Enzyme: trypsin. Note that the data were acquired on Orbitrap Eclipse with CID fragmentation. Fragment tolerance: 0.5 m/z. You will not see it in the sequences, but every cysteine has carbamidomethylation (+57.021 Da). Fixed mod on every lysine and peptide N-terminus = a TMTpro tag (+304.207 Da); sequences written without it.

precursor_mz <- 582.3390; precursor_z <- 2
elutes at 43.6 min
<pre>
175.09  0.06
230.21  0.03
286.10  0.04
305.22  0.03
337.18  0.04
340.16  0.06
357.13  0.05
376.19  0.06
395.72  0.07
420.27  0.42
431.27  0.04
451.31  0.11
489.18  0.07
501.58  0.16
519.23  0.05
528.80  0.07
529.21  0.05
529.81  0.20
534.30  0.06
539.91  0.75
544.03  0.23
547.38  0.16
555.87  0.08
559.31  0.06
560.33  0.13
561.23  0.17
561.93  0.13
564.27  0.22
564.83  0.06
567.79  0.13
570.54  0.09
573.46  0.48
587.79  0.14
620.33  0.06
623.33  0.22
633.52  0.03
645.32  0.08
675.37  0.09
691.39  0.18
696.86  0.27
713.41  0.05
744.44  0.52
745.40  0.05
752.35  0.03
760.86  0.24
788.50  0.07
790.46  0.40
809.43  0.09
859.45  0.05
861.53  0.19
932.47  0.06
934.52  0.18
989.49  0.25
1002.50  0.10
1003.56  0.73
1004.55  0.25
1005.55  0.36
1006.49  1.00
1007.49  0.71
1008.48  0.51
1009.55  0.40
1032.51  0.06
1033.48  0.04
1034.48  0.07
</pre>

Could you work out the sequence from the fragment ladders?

The uncharged mass of the precursor at m/z 582.3390 (2+) is 1162.663 Da.

y series (read from the C-terminus; start 19.018, water plus a proton):
y1 175.09: +156.07 = R
y 645.32: +470.23 = a gap that this step does not resolve
y 744.44: +99.12 = V
Interval from the last y ion to the full peptide (MH+): 419.23 = D with the terminal +304.21

b ladder, read from the N-terminal end, beginning with a proton (1.007):
b1 420.27: +419.26 = D with the terminal +304.21
b2 519.23: +98.96 = V
b3 620.33: +101.10 = T
b4 691.39: +71.06 = A
b5 790.46: +99.07 = V
b6 861.53: +71.07 = A
b7 989.49: +127.96 = Q
Remainder from the last b ion to MH+ minus water: 156.17 = R

DVTAVAQR, calculated mass 1162.663 Da, is the peptide that was matched.

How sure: confident, 99%
What each peak is: 175.09: y1 | 286.10: y2-NH3 | 357.13: y3-NH3 | 420.27: b1 | 519.23: b2 | 573.46: parent-H2O^2 | 620.33: b3 | 645.32: y6 | 691.39: b4 | 744.44: y7 | 745.40: y7 iso1 | 790.46: b5 | 861.53: b6 | 989.49: b7